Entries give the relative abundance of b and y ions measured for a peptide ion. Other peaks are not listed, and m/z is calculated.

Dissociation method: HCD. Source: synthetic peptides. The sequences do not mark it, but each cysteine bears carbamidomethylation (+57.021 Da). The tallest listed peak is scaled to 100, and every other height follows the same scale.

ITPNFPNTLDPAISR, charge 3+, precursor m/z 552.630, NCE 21
215.139 100 b2+
262.151 3 y2+
272.166 46 y5++
329.680 6 y6++
375.235 3 y3+
542.293 3 y10++
543.325 42 y5+
573.303 6 b5+
658.352 19 y6+
721.375 37 y13++
771.899 6 y14++

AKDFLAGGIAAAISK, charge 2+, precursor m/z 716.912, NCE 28
147.113 13 y1+
200.139 55 b2+
234.145 65 y2+
315.166 50 b3+
347.229 21 y3+
418.266 20 y4+
462.235 31 b4+
472.764 2 b10++
489.303 16 y5+
508.282 4 b11++
543.801 3 b12++
559.832 1 y12++
560.340 22 y6+
575.319 44 b5+
600.343 2 b13++
643.859 1 b14++
646.356 35 b6+
673.424 7 y7+
681.393 19 y14++
703.377 9 b7+
730.446 19 y8+
760.399 3 b8+
787.467 80 y9+
858.504 100 y10+
873.483 7 b9+
944.520 5 b10+
971.588 37 y11+
1015.557 7 b11+
1086.594 14 b12+
1118.657 22 y12+
1199.678 12 b13+
1233.684 42 y13+
1286.710 3 b14+

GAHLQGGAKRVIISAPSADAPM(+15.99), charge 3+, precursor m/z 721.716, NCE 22
166.053 2 y1+
263.106 76 y2+
266.125 1 b3+
334.143 4 y3+
379.209 1 b4+
449.170 1 y4+
507.267 1 b5+
594.852 1 b12++
651.394 2 b13++
672.353 1 y13++
694.910 1 b14++
704.292 2 y7+
730.428 4 b15++
822.471 1 b17++
857.989 3 b18++
915.503 11 b19++
951.021 100 b20++

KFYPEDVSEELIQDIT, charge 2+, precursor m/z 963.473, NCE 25
120.066 2 y1+
233.150 14 y2+
276.171 6 b2+
348.177 6 y3+
439.234 43 b3+
476.235 45 y4+
536.287 2 b4+
589.319 12 y5+
612.775 18 b10++
665.329 6 b5+
669.317 40 b11++
702.403 5 y6+
725.859 30 b12++
780.356 10 b6+
789.888 16 b13++
831.446 3 y7+
847.401 100 b14++
879.425 37 b7+
903.943 31 b15++
966.457 9 b8+
1047.520 5 y9+
1095.499 14 b9+
1224.542 33 b10+
1337.626 74 b11+
1450.710 79 b12+
1487.711 11 y13+
1578.769 16 b13+
1693.796 17 b14+

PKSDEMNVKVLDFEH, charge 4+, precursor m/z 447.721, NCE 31
156.077 100 y1+
214.611 12 b4++
216.598 1 y3++
226.155 12 b2+
274.111 1 y4++
279.132 3 b5++
285.119 17 y2+
313.187 3 b3+
330.653 6 y5++
344.652 4 b6++
367.529 2 y9+++
376.862 1 b10+++
401.674 3 b7++
428.214 12 b4+
432.188 24 y3+
444.235 17 y7++
451.208 2 b8++
493.769 7 y8++
515.255 5 b9++
547.215 33 y4+
550.790 28 y9++
557.257 14 b5+
564.275 2 y14+++
564.790 7 b10++
616.311 7 y10++
621.332 2 b11++
660.299 32 y5+
678.845 3 b12++
688.297 5 b6+
759.367 26 y6+
802.340 7 b7+
887.462 11 y7+
901.408 9 b8+

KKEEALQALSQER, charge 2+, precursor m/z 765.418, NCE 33
175.119 60 y1+
257.197 23 b2+
519.252 29 y4+
632.336 13 y5+
699.404 17 b6+
701.370 62 y12++
703.373 48 y6+
827.462 15 b7+
831.432 54 y7+
944.516 39 y8+
1015.553 40 y9+
1144.596 35 y10+
1273.638 100 y11+
1355.717 12 b12+
1401.733 15 y12+

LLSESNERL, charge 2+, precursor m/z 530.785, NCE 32
132.102 2 y1+
227.175 12 b2+
288.203 2 y2+
531.289 11 y4+
618.321 16 y5+
747.363 12 y6+
834.395 100 y7+
929.469 2 b8+
947.479 12 y8+

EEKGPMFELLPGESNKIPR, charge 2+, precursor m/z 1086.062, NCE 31
175.119 11 y1+
259.092 2 b2+
272.172 36 y2+
385.256 6 y3+
387.187 2 b3+
444.209 10 b4+
499.275 2 y9++
513.351 4 y4+
541.262 2 b5+
627.394 2 y5+
672.302 3 b6+
714.426 17 y6+
819.371 2 b7+
843.468 2 y7+
900.490 7 y8+
957.019 1 y17++
997.543 100 y9+